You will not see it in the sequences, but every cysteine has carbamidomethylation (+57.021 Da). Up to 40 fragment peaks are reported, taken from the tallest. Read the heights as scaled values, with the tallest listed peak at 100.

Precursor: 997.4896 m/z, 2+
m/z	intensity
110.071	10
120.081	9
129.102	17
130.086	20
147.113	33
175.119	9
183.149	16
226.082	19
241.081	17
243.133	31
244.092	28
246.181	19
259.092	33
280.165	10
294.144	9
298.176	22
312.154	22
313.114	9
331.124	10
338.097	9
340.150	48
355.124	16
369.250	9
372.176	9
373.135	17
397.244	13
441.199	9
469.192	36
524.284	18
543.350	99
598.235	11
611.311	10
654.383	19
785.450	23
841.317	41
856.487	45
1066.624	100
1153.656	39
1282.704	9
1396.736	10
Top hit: [Gln->pyro-Glu]-QDLEENESPIANQPSLVK
ID confidence: secure
Competing matches: n/a
PTMs: cyclisation to pyroglutamate on the N-terminus
Chemical formula: C85H136N22O33
Theoretical neutral mass: 1992.9640 Da
Intensity explained: 91%
Bond coverage: 11 of 17
Species: Spodoptera frugiperda
Observed mass: 1992.965 Da
Stretches of unproven order: Q1-L3, P9-I10, N12-Q13, P14-L16
Fragment annotation: 129.102 [y1-H2O], 130.086 [y1-NH3], 147.113 [y1], 226.082 [EN-H2O internal], 241.081 [EE-H2O internal], 243.133 [LE internal], 244.092 [EN internal], 246.181 [y2], 259.092 [EE internal], 280.165 [SPI-H2O internal], 298.176 [SPI internal], 312.154 [a3], 313.114 [NES-H2O internal], 331.124 [NES internal], 340.150 [b3], 355.124 [EEN-H2O internal], 372.176 [LEE internal], 373.135 [EEN internal], 397.244 [PSLV internal], 441.199 [a4], 469.192 [b4], 524.284 [PIANQ internal], 543.350 [y5], 598.235 [b5], 654.383 [y6-NH3], 785.450 [y7], 841.317 [b7], 856.487 [y8], 1066.624 [y10], 1153.656 [y11], 1282.704 [y12], 1396.736 [y13]

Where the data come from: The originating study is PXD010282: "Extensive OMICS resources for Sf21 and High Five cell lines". The study covers Spodoptera frugiperda and Trichoplusia ni. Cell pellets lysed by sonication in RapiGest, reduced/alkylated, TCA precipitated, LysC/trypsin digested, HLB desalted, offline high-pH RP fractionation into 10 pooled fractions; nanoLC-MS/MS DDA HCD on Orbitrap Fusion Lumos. Conditions of this sample: strain: Sf21; material: cells; extract: tryptic peptides, high pH reversed-phase prefractionated; method: MaxQuant Andromeda peak list, HCD FTMS. Digestion: trypsin. Multiply charged fragments may be listed at their singly charged m/z, since the data were charge-deconvoluted.